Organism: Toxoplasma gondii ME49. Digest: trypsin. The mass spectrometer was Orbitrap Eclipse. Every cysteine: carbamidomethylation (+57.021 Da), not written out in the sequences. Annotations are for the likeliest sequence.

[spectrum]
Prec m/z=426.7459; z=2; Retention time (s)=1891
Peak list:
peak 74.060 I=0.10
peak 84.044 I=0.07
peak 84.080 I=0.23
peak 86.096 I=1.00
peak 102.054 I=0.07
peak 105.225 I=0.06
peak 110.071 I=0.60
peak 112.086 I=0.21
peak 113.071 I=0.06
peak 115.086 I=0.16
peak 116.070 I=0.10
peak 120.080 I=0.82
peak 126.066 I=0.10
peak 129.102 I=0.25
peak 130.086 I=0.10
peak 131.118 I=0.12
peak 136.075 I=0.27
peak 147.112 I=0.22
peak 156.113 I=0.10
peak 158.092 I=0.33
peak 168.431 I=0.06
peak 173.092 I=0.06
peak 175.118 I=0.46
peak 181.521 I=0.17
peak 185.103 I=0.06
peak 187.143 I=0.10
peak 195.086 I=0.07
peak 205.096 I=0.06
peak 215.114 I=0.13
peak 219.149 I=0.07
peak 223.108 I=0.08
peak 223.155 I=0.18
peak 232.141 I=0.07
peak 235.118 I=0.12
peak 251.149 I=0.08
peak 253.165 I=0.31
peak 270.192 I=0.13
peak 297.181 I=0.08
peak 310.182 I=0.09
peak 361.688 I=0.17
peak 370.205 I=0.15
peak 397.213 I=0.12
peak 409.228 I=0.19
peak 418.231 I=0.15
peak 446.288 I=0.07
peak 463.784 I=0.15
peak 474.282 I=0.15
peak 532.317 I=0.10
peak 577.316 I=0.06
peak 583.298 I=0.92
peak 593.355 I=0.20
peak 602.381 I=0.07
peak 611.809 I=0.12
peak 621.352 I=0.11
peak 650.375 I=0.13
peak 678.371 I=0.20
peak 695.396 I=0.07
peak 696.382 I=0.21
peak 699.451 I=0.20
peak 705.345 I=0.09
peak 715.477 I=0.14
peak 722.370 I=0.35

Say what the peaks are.
175.118 [y1 +R] | 232.141 [y2 +G] | 583.298 [y5 +GFF] | 370.205 [y6(2+) +R] | 270.192 [b2 +LR] | 474.282 [b4 +GF] | 621.352 [b5 +F] | 678.371 [b6 +G] | 158.092 [y1-NH3] | 215.114 [y2-NH3] | 722.370 [y6-NH3] | 361.688 [y6-NH3(2+)] | 253.165 [b2-NH3] | 446.288 [a4] | 593.355 [a5] | 650.375 [a6] | 418.231 [prec-NH3(2+)] | 205.096 [int. GF] | 86.096 [immonium L/I] | 112.086 [immonium R-NH3] | 120.080 [immonium F]

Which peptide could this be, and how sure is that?
1) LRGFFGR: probable

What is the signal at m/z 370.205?
It is y6(2+) at m/z 370.205: the last 6 residues (RGFFGR), charge 2+.

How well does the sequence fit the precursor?
The calculated value is m/z 426.7456, and the resulting error is +0.8 ppm.